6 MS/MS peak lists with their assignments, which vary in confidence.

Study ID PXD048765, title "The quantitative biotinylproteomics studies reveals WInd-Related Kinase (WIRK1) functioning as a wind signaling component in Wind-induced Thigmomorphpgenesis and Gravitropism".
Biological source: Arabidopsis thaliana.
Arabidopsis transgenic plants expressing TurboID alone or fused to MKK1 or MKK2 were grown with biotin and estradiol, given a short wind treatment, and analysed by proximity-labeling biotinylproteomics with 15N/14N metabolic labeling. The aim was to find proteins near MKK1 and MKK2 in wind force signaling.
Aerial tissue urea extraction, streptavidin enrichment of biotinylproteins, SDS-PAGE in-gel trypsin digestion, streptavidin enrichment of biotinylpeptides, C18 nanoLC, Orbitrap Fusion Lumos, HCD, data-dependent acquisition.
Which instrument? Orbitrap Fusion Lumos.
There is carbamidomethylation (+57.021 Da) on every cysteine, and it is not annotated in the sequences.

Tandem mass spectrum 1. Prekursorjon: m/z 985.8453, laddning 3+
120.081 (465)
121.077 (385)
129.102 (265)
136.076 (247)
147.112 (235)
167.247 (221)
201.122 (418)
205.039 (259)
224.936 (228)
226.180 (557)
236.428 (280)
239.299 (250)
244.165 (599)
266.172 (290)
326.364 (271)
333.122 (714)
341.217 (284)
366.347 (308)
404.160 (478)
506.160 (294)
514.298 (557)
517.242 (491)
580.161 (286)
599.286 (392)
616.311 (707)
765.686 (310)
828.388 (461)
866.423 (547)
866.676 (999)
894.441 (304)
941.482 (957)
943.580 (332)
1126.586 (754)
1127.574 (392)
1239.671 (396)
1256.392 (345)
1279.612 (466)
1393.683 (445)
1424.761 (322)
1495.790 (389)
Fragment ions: none
Call: unknown
Observed mass: 2954.514 Da

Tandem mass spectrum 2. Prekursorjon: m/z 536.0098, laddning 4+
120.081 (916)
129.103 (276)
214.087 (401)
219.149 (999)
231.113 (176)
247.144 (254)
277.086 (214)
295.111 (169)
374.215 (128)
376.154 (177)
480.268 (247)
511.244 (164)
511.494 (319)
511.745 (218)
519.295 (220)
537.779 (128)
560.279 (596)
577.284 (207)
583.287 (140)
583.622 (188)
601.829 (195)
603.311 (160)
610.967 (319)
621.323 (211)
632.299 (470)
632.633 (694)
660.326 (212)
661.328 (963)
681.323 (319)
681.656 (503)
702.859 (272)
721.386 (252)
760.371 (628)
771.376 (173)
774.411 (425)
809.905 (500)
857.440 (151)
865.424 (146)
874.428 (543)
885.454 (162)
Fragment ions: {"374.215": "y3 +QAR", "560.279": "y5 +GE", "661.328": "y6 +T", "774.411": "y7 +I", "480.268": "y9++ +GK", "537.779": "y10++ +D", "601.829": "y11++ +K", "702.859": "y13++ +SD", "760.371": "y14++ +D", "809.905": "y15++ +V", "874.428": "y16++ +E", "583.287": "y16+++", "632.299": "y17+++ +M[+15.9949]", "681.323": "y18+++ +F", "511.244": "y18++++", "247.144": "b2 +VF", "632.633": "b17+++", "865.424": "y16-H2O++", "219.149": "a2", "277.086": "internal-M[+15.9949]E", "295.111": "internal-FM[+15.9949]", "376.154": "internal-M[+15.9949]EV", "120.081": "imm. F", "511.494": "y18++++ 13C", "511.745": "y18++++ 13C2", "583.622": "y16+++ 13C", "681.656": "y18+++ 13C"}
Call: VFM[+15.9949]EVDSDKDGKITGEQAR (99%)
Bond coverage: 14 of 18
Observed mass: 2140.010 Da

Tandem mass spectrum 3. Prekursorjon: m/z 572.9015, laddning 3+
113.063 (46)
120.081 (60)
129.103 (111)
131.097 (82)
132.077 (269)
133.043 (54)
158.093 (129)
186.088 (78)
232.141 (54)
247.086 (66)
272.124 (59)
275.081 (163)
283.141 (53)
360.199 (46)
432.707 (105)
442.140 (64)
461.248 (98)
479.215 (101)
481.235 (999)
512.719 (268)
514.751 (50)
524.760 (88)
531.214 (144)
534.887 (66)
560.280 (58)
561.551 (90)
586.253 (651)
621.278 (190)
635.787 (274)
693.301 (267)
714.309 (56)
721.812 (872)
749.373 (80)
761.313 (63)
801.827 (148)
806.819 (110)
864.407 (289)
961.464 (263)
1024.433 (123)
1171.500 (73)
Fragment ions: {"232.141": "y2 +GR", "360.199": "y3 +Q", "461.248": "y4 +T", "621.278": "y5 +C", "749.373": "y6 +K", "864.407": "y7 +D", "432.707": "y7++", "1024.433": "y8 +C", "512.719": "y8++", "1171.500": "y9 +F", "586.253": "y9++", "635.787": "y10++ +V", "693.301": "y11++ +D", "721.812": "y12++ +G", "801.827": "y13++ +C", "534.887": "y13+++", "275.081": "b2 +NC", "158.093": "y1-NH3", "247.086": "a2", "186.088": "internal-QG", "272.124": "internal-GDV", "120.081": "imm. F", "133.043": "imm. C(cam)"}
Call: NCGDVFCDKCTQGR (99%)
Bond coverage: 12 of 13
Observed mass: 1715.683 Da

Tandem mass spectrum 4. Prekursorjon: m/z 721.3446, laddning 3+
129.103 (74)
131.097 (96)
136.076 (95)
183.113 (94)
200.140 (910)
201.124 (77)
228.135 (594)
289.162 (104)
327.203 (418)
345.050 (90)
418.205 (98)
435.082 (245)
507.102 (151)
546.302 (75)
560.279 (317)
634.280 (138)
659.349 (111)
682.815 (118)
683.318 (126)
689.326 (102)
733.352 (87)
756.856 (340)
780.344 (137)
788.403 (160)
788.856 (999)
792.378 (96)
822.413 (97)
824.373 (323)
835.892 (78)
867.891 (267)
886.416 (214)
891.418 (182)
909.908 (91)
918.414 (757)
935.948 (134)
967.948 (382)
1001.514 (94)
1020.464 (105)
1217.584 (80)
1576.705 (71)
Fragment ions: {"289.162": "y2 +NR", "418.205": "y3 +E", "546.302": "y4 +K", "788.403": "y6 +NQ", "1001.514": "y8 +NV", "1217.584": "y10 +SE", "682.815": "y11++ +M[+15.9949]", "1576.705": "y13 +PD", "788.856": "y13++", "824.373": "y14++ +A", "867.891": "y15++ +S", "918.414": "y16++ +T", "967.948": "y17++ +V", "228.135": "b2 +NL", "327.203": "b3 +V", "756.856": "y13-CH4SO++", "780.344": "y13-NH3++", "792.378": "y14-CH4SO++", "835.892": "y15-CH4SO++", "886.416": "y16-CH4SO++", "909.908": "y16-NH3++", "935.948": "y17-CH4SO++", "200.140": "a2", "183.113": "internal-VT-H2O", "201.124": "internal-VT", "683.318": "y11++ 13C"}
Call: NLVTSAPDM[+15.9949]SENVNQKENR (99%)
Bond coverage: 12 of 18
Observed mass: 2161.012 Da

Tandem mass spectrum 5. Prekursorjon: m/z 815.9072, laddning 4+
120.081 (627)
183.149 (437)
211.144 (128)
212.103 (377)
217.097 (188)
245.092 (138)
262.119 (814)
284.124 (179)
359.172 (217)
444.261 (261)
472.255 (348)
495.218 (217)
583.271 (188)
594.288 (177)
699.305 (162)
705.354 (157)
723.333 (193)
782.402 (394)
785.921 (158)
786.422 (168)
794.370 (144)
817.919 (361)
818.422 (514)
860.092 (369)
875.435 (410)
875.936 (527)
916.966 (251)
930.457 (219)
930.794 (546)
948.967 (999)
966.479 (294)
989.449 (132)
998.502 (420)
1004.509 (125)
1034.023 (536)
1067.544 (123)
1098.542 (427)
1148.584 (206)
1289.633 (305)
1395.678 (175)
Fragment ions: none
Call: unknown
Observed mass: 3259.600 Da

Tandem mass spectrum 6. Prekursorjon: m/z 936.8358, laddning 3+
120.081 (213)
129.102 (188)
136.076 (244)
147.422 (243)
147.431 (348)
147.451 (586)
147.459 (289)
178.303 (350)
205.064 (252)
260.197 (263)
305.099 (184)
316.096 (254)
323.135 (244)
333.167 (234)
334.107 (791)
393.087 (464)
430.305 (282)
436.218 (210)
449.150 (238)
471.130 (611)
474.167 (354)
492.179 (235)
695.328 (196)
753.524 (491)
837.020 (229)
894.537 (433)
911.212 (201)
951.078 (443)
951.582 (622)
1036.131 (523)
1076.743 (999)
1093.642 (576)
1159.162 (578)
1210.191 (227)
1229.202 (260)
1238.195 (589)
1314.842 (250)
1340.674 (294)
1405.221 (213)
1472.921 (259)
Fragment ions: {"260.197": "y2 +LK", "430.305": "y4 +GL", "753.524": "y7 +PLL", "1076.743": "y10 +PLL", "1314.842": "y12 +TH", "1472.921": "y14 +SA", "837.020": "y16++ +TV", "894.537": "y17++ +D", "951.078": "y18++ +I", "1036.131": "y20++ +GI", "1093.642": "y21++ +D", "1159.162": "y22++ +M", "1238.195": "y24++ +GT", "334.107": "b3 +DAM[+15.9949]", "492.179": "b5 +GT", "129.102": "y1-H2O", "1229.202": "y24-H2O++", "316.096": "b3-H2O", "474.167": "b5-H2O", "205.064": "internal-M[+15.9949]G", "951.582": "y18++ 13C"}
Call: DAM[+15.9949]GTMDGIIDTVSATHPLLPLLGLLK (99%)
Bond coverage: 13 of 26
Observed mass: 2807.486 Da